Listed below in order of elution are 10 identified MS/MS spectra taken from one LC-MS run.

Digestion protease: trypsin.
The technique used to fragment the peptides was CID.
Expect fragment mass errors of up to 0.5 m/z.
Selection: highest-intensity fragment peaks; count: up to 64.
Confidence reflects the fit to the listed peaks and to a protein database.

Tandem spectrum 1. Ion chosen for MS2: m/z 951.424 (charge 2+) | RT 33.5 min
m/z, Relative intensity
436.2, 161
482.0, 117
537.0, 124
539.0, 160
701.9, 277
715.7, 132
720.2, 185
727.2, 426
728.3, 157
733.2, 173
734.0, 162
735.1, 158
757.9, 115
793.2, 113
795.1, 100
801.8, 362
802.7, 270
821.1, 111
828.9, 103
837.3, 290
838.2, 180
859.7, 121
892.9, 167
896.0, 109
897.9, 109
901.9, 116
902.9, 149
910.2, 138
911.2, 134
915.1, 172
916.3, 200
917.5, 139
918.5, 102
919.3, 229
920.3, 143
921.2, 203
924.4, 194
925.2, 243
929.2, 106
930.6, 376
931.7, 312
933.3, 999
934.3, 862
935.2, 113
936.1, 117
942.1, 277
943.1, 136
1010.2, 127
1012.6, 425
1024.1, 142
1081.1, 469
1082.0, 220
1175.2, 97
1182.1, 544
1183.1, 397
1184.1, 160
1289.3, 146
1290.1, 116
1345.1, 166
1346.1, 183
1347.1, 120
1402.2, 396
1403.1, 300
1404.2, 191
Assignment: EVASLGYTGNDEETSSSR
Match confidence: 99%
Observed mass: 1900.833 Da
Peaks accounted for: 436.2 = y4; 482.0 = b5-H2O; 537.0 = y5; 539.0 = b6-H2O; 720.2 = b7; 793.2 = a8; 795.1 = y7; 801.8 = y15^2; 821.1 = b8; 837.3 = y16^2; 910.2 = y8; 942.1 = prec-H2O^2; 1024.1 = y9; 1081.1 = y10; 1082.0 = y10 iso1; 1182.1 = y11; 1183.1 = y11 iso1; 1345.1 = y12; 1402.2 = y13; 1403.1 = y13 iso1

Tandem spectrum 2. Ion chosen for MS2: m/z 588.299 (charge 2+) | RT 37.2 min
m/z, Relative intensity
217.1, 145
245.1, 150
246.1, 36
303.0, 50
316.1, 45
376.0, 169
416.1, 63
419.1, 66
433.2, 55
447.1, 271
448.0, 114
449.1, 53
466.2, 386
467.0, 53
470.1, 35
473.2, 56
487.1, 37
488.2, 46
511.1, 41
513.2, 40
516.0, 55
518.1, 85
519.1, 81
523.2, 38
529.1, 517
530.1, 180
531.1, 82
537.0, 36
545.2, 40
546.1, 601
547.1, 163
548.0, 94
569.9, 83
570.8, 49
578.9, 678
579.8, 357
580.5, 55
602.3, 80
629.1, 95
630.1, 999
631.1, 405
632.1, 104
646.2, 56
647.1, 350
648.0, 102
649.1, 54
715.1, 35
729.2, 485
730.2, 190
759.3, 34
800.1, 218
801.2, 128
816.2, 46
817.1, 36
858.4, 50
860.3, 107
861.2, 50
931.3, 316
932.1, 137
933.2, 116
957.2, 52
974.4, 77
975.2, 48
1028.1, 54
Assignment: MIMAVTPEQR
Match confidence: 99%
Observed mass: 1174.583 Da
Peaks accounted for: 217.1 = a2; 245.1 = b2; 303.0 = y2; 376.0 = b3; 419.1 = a4; 447.1 = b4; 466.2 = y8^2; 511.1 = y4-H2O; 518.1 = a5; 529.1 = y4; 530.1 = y4 iso1; 546.1 = b5; 547.1 = b5 iso1; 578.9 = prec-H2O^2; 629.1 = b6-H2O; 630.1 = y5; 631.1 = y5 iso1; 647.1 = b6; 648.0 = b6 iso1; 729.2 = y6; 730.2 = y6 iso1; 800.1 = y7; 801.2 = y7 iso1; 931.3 = y8; 932.1 = y8 iso1

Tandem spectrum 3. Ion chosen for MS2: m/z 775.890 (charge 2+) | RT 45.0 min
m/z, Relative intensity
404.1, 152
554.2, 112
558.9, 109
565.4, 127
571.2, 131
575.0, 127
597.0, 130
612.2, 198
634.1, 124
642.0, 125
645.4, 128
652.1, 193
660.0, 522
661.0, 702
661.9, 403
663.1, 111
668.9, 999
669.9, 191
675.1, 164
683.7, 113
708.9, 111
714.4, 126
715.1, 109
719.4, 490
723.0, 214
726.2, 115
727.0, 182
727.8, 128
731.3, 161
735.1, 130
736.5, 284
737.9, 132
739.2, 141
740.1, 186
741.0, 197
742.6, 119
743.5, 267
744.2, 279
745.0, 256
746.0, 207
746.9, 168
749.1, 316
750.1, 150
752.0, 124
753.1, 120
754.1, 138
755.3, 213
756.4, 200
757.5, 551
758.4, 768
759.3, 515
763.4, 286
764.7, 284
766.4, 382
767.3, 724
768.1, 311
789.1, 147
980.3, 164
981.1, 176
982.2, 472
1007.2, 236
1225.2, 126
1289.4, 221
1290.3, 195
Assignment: VDISGVNVDKFDDK
Match confidence: 98%
Observed mass: 1549.765 Da
Peaks accounted for: 571.2 = b6; 652.1 = y5; 668.9 = y12^2

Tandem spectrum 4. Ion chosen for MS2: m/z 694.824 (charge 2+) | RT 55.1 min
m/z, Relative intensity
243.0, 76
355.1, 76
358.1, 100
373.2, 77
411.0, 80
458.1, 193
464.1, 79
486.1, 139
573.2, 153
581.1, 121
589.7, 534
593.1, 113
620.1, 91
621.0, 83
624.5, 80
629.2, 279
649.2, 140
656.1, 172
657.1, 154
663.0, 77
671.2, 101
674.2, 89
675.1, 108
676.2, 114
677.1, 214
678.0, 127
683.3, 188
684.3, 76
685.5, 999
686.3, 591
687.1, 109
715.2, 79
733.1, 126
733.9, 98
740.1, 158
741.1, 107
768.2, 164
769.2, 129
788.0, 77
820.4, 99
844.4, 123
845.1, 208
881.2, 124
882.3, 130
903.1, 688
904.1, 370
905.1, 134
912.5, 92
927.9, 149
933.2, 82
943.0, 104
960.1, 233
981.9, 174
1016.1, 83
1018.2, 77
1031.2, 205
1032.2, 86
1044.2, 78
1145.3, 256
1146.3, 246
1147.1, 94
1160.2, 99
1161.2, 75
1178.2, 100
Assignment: LGDSIYFEEMGK
Match confidence: 90%
Observed mass: 1387.633 Da
Peaks accounted for: 355.1 = b4-H2O; 373.2 = b4; 458.1 = a5; 464.1 = y4; 486.1 = b5; 593.1 = y5; 649.2 = b6; 685.5 = prec-H2O^2; 740.1 = y6; 903.1 = y7; 904.1 = y7 iso1; 1016.1 = y8

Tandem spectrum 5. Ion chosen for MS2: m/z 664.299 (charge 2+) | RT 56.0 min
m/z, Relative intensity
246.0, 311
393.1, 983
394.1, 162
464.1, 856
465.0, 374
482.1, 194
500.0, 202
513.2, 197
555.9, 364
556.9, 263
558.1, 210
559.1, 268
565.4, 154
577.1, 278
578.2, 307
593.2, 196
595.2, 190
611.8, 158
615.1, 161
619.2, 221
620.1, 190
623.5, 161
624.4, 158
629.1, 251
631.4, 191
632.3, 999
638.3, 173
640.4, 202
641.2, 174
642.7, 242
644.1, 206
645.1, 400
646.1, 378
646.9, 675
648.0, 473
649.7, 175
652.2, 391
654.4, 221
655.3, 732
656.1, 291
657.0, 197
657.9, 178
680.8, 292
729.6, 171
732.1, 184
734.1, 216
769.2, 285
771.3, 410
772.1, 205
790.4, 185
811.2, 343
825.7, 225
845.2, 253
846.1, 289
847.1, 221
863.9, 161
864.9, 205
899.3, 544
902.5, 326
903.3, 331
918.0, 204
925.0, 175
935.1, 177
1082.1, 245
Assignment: GDDDNFSLAFAR
Match confidence: 99%
Observed mass: 1326.583 Da
Peaks accounted for: 246.0 = y2; 393.1 = y3; 394.1 = y3 iso1; 464.1 = y4; 500.0 = b5-NH3; 577.1 = y5; 578.2 = y10^2; 655.3 = prec-H2O^2; 734.1 = b7-NH3; 811.2 = y7; 935.1 = b9

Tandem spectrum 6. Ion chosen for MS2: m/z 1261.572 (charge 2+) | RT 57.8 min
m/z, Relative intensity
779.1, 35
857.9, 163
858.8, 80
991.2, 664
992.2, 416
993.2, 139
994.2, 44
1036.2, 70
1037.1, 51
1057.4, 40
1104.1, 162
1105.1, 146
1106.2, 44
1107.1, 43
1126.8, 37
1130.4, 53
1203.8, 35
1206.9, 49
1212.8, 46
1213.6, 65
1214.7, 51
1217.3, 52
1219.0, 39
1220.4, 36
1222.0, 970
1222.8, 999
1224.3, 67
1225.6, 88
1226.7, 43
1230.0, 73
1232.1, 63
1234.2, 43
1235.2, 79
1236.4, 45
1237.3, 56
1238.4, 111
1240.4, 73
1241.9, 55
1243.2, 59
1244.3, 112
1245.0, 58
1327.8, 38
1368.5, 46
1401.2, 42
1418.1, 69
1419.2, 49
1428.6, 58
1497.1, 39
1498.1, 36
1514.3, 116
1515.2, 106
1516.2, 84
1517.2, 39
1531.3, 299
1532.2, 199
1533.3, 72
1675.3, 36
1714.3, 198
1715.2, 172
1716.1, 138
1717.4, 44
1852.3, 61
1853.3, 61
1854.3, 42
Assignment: NAIQNEPEEETYIPDTVDMASR
Match confidence: 90%
Observed mass: 2521.129 Da
Peaks accounted for: 779.1 = y7; 991.2 = y9; 992.2 = y9 iso1; 1104.1 = y10; 1237.3 = b11-H2O; 1238.4 = b11-NH3; 1368.5 = y12; 1401.2 = b12-NH3; 1514.3 = b13-NH3; 1515.2 = b13-NH3 iso1; 1531.3 = b13; 1532.2 = b13 iso1

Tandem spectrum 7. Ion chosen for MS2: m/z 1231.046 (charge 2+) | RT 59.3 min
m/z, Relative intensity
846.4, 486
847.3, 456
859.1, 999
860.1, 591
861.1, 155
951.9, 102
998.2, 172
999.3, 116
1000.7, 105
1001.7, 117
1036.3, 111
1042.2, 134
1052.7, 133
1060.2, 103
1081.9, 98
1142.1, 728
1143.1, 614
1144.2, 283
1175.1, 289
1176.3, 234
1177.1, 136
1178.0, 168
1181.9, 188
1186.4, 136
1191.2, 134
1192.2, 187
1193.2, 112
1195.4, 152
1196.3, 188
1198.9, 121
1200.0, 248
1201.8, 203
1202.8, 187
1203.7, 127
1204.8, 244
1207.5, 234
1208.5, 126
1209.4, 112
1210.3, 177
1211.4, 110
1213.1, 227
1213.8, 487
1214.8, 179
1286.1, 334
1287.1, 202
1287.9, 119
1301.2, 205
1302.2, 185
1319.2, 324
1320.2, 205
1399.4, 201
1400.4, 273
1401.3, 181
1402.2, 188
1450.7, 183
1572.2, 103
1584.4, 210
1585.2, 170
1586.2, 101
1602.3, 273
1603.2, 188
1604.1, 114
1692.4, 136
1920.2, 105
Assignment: VLDDVSC[+57.0215]TGLDGSPWPDDAEGQK
Match confidence: 90%
Observed mass: 2460.077 Da
Peaks accounted for: 859.1 = y8; 860.1 = y8 iso1; 1042.2 = b10-H2O; 1060.2 = b10; 1142.1 = y10; 1143.1 = y10 iso1; 1175.1 = b11; 1176.3 = b11 iso1; 1286.1 = y12; 1287.1 = y12 iso1; 1301.2 = b13-H2O; 1302.2 = b13-H2O iso1; 1319.2 = b13; 1320.2 = b13 iso1; 1584.4 = b15-H2O; 1585.2 = b15-H2O iso1; 1602.3 = b15; 1603.2 = b15 iso1

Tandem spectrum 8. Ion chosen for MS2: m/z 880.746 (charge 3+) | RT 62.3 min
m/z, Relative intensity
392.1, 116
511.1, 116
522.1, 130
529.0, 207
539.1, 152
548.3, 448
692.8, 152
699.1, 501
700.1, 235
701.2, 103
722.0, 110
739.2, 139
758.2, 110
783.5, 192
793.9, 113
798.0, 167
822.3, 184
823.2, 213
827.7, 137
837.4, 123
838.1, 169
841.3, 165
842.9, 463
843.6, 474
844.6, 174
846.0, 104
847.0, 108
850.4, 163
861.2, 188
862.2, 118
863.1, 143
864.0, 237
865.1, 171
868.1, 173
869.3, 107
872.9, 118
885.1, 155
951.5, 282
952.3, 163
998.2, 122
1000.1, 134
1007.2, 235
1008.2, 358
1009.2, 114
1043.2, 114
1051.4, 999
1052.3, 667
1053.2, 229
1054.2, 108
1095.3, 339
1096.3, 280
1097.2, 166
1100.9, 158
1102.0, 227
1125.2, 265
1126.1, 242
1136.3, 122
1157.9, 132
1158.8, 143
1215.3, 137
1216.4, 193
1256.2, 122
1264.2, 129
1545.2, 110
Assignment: LPDNVSLEEGAMC[+57.0215]EPLSVGLHGC[+57.0215]R
Match confidence: 95%
Could also be: LPDNVSLEEGAMC[+57.0215]EPLSVGVHAC[+57.0215]R - 5%
The fragments do not clearly separate these candidates.
Observed mass: 2639.216 Da
Peaks accounted for, assuming the first: 392.1 = y3; 511.1 = a5 or y4-H2O; 522.1 = b5-NH3; 529.0 = y4; 539.1 = b5; 548.3 = y10^2 or y15^3; 692.8 = y12^2; 699.1 = y6; 700.1 = y6 iso1; 739.2 = b7; 758.2 = y13^2; 793.9 = y14^2; 798.0 = y7; 822.3 = y15^2; 842.9 = y23^3; 868.1 = b8; 869.3 = b8 iso1; 885.1 = y8; 951.5 = y17^2; 998.2 = y9; 1000.1 = b19^2; 1008.2 = y18^2; 1051.4 = y19^2; 1095.3 = y10; 1096.3 = y10 iso1; 1100.9 = y20^2; 1125.2 = b11; 1157.9 = y21^2; 1215.3 = y22^2; 1256.2 = b12; 1264.2 = y23^2

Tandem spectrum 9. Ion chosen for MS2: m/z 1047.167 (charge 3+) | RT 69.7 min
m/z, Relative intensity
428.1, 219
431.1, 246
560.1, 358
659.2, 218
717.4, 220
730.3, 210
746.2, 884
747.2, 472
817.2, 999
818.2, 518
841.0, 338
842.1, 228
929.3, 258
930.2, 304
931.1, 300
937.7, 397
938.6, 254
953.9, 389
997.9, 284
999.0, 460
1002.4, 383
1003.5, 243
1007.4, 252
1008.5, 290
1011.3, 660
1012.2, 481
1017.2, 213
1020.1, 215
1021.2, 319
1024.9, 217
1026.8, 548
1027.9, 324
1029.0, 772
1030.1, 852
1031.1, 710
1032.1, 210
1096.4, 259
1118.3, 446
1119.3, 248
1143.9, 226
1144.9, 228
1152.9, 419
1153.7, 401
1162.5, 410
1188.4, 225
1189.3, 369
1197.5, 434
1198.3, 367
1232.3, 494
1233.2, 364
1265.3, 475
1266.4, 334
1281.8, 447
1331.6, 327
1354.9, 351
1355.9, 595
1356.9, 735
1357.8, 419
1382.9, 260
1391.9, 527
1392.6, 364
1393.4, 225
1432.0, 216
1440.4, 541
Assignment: EGAVAPIKDQGSC[+57.0215]GSC[+57.0215]WAFSTIASVEGINK
Match confidence: 90%
Observed mass: 3138.479 Da
Peaks accounted for: 428.1 = b5; 431.1 = y4; 560.1 = y5; 659.2 = y6; 746.2 = y7; 747.2 = y7 iso1; 817.2 = y8; 818.2 = y8 iso1; 929.3 = b18-NH3^2 or b18-H2O^2; 930.2 = y9; 937.7 = b18^2; 1011.3 = b19^2; 1096.4 = b21-H2O^2; 1118.3 = y11; 1119.3 = y11 iso1; 1188.4 = b23-H2O^2; 1197.5 = b23^2; 1265.3 = y12; 1266.4 = y12 iso1; 1354.9 = b26^2; 1356.9 = y25^2; 1391.9 = y26^2; 1440.4 = b28^2

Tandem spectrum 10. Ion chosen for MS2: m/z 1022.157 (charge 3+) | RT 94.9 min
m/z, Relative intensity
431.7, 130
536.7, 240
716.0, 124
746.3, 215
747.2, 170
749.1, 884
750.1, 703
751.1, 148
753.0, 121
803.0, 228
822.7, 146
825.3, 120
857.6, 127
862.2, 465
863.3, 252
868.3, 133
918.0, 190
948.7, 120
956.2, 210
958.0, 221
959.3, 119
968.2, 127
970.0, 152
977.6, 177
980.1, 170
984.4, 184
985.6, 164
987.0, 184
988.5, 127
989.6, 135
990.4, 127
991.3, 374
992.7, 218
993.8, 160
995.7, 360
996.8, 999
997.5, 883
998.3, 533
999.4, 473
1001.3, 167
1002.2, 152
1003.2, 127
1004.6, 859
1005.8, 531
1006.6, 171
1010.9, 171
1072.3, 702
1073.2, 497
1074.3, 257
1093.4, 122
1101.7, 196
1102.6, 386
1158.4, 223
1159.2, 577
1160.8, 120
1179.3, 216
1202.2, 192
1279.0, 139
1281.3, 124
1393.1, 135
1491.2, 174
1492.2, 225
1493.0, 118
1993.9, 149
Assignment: TLC[+57.0215]EDSDPM[+15.9949]DVLVLMQEPILPGC[+57.0215]FLR
Match confidence: 85%
Observed mass: 3063.449 Da
Peaks accounted for: 431.7 = y7^2; 536.7 = y9^2; 746.3 = b13^2; 749.1 = y6; 803.0 = b14^2 or b7-H2O; 862.2 = y7; 863.3 = y7 iso1; 868.3 = b15^2; 918.0 = b8; 991.3 = y17-H2O^2; 996.8 = b17^2; 1072.3 = y9; 1073.2 = y9 iso1; 1101.7 = b19^2; 1158.4 = b20^2; 1281.3 = y22^2; 1491.2 = b13